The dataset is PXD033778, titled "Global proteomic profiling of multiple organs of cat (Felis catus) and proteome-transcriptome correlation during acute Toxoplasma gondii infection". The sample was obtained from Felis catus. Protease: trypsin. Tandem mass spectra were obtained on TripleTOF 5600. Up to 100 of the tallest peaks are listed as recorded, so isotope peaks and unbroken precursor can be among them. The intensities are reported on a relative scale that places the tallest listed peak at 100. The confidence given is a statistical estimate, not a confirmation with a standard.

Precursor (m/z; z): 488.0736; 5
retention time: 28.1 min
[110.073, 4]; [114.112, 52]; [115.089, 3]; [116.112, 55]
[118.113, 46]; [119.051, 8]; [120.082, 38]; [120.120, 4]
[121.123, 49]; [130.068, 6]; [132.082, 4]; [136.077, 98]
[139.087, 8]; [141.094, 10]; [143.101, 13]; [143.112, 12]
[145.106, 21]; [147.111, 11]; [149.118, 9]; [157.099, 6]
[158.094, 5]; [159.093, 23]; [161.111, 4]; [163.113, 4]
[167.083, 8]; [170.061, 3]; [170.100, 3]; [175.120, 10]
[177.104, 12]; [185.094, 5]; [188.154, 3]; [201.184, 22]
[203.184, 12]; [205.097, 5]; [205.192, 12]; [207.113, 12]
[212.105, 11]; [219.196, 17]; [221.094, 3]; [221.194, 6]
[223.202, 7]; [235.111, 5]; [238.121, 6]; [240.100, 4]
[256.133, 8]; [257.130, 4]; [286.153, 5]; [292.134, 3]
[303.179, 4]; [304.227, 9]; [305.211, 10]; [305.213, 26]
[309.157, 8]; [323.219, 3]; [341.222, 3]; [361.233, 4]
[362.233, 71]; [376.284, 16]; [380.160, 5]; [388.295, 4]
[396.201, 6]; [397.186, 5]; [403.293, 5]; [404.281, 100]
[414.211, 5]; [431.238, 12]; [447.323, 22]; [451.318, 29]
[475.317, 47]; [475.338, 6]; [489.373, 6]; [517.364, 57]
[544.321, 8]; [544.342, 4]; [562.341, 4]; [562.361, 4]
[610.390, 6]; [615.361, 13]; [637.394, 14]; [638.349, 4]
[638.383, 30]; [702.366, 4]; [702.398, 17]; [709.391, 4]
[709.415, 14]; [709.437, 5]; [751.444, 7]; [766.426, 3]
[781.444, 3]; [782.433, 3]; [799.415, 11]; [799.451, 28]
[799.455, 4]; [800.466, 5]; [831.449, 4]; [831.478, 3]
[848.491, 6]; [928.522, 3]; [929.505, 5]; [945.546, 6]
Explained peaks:
175.120	y1
303.179	y2
431.238	y3
544.321	y4
615.361	y5
702.398	y6
799.451	y7
362.233	b1
475.317	b2
638.383	b3
709.415	b4
929.505	b6
158.094	y1-NH3
286.153	y2-NH3
414.211	y3-NH3
781.444	y7-H2O
447.323	a2
610.390	a3
238.121	int PSA-H2O
256.133	int PSA
136.077	Y immonium
305.213	whole tag
114.112	reporter
116.112	reporter
118.113	reporter
120.120	reporter
121.123	reporter
Candidates:
* (+304.21)-GIYAYGFEK(+304.21)PSAIQQR (confidence 0.99)
Chemical formula: C98[13C]14H174N28[15N]2O30 | Calculated monoisotopic mass: 2435.3423 Da | Intensity explained: 47% | Bonds covered: 12 of 15 | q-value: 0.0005 | Order not fixed by the main ion series: Y5-G6, F7-K9